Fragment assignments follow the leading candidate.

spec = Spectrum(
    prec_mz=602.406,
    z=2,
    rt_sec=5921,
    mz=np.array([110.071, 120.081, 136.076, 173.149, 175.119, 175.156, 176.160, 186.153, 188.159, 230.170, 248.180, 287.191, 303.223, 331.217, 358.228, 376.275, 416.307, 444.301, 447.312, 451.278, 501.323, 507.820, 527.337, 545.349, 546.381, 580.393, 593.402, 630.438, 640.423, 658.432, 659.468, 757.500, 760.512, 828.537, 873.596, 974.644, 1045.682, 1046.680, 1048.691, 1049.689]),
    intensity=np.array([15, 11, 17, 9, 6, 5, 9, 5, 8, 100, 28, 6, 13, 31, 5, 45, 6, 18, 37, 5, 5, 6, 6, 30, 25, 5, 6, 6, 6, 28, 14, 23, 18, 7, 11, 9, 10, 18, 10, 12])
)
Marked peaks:
y1 376.275
y2 447.312
y3 546.381
y4 659.468
y5 760.512
y6 873.596
b1 331.217
b2 444.301
b3 545.349
b4 658.432
b5 757.500
b6 828.537
b3-H2O 527.337
b4-H2O 640.423
a1 303.223
a2 416.307
a4 630.438
p-H2O^2+ 593.402
whole tag 230.170
Likeliest peptide: (tmt)-TLTLVAK(tmt)
Certainty: 99%
PTMs: a TMT 6/10/11-plex tag on the N-terminus and a TMT 6/10/11-plex tag on K7; Formula: C50[13C]8H104N10[15N]2O14; Theoretical neutral mass: 1202.8004 Da; Bonds covered: 6 of 6; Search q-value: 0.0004; Protein match: Ras GTPase-activating protein 1 (Rasa1, E9PYG6); Location: 920-926; Residues the ladder does not order: none

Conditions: This one is from Mus musculus. The sample: material: primary lung fibroblasts; tmt channels: control, hypoosmotic, hyperosmotic, low temperature, high temperature (duplicates) mixed in one run. The proteins underwent trypsin digestion. The measurements used Q Exactive as the mass spectrometer and HCD for fragmentation.